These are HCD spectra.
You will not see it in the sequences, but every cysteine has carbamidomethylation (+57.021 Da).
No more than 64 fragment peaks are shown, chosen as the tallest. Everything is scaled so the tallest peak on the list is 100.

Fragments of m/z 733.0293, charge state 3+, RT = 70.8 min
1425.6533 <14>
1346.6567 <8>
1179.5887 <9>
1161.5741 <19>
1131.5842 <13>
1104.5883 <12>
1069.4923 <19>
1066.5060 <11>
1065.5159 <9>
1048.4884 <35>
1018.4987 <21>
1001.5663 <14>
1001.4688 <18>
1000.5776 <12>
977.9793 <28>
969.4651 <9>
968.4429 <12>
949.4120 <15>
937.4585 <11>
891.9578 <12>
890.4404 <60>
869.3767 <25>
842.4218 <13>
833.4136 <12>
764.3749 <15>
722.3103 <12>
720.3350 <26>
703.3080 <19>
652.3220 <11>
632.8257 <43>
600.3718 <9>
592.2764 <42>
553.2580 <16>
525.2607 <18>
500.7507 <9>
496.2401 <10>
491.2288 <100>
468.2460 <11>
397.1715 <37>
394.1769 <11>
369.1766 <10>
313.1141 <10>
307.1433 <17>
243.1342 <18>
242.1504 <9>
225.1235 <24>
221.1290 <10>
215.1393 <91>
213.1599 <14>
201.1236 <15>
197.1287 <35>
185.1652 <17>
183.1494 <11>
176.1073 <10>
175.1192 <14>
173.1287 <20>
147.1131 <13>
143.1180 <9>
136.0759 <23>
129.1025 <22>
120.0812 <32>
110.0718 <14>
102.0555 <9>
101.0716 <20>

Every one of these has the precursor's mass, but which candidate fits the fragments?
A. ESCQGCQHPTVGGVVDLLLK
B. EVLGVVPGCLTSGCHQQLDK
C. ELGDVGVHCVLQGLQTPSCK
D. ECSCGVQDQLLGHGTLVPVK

C

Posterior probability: 0.99
Explained peaks:
Q immonium 101.0716
a1 102.0555
H immonium 110.0718
y1-18 129.1025
y1 147.1131
VL-28 internal 185.1652
VL internal 213.1599
a2 215.1393
b2-18 225.1235
LQ internal 242.1504
b2 243.1342
y2 307.1433
y3 394.1769
b4-18 397.1715
y4 491.2288
b5-18 496.2401
y9-18^2 500.7507
b6-18 553.2580
y5 592.2764
y18^3 652.3220
y6-17 703.3080
y6 720.3350
y13^2 764.3749
y7 833.4136
y15^2 842.4218
y8 890.4404
y16^2 891.9578
b18-17^2 937.4585
b9-18 949.4120
y18-17^2 969.4651
y18^2 977.9793
y9-17 1001.4688
y9 1018.4987
b10-18 1048.4884
b10 1066.5060
y10 1131.5842
b11-18 1161.5741
b11 1179.5887
b13-18 1346.6567